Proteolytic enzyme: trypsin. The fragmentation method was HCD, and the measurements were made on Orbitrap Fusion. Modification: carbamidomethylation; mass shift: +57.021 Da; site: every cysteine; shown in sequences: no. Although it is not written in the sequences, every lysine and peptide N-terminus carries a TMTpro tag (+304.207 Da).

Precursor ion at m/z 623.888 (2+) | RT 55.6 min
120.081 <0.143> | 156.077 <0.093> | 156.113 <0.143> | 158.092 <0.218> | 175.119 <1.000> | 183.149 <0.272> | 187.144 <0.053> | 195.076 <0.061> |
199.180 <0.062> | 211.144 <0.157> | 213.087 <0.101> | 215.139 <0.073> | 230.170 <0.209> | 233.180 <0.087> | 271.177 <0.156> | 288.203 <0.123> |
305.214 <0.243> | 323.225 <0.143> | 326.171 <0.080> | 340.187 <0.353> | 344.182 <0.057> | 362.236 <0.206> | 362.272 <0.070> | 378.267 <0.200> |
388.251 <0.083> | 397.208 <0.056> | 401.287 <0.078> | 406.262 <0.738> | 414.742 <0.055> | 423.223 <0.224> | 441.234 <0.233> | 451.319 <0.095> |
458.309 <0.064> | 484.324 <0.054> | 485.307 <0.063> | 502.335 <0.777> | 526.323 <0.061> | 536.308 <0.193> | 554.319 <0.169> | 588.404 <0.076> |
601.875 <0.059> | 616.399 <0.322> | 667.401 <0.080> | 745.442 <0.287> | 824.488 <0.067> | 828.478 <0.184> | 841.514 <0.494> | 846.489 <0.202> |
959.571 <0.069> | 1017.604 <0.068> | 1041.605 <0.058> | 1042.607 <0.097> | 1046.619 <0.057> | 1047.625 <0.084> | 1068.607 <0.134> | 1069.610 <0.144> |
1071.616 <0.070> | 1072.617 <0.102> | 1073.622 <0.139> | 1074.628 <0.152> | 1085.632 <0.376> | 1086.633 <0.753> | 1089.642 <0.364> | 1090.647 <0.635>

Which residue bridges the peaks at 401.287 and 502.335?
The difference is 101.048, which corresponds to threonine (T), residue mass 101.048.

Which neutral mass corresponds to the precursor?
Take the m/z, subtract 1.00728, multiply what remains by 2, and you get 1245.761 Da.

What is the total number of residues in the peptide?
Peptide length = 8 residues.

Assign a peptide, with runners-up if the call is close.
TPIETLIR
How sure: confident

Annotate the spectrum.
158.09  y1-NH3
175.12  y1
183.15  internal-PI-CO
187.14  internal-TL-CO
211.14  internal-PI
215.14  internal-TL
271.18  y2-NH3
288.20  y2
305.21  intact tag
326.17  internal-IET-H2O
340.19  internal-PIE
344.18  internal-IET
378.27  a1
401.29  y3
406.26  b1
441.23  internal-PIET
484.32  y4-H2O
485.31  b2-H2O
502.34  y4
554.32  internal-PIETL
588.40  a3
616.40  b3
667.40  internal-PIETLI
745.44  b4
824.49  y7-NH3
828.48  b5-H2O
841.51  y7
846.49  b5
959.57  b6

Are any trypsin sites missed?
Count: 0.

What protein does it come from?
COUP transcription factor 2 (Nr2f2, O09018), residues 390 to 397 (other genes whose proteins hold it: 2).

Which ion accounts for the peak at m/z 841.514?
The identity of the m/z 841.514 peak is y7: the last 7 residues (PIETLIR), charge 1+.

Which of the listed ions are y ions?
y1, y2, y3, y4 and y7.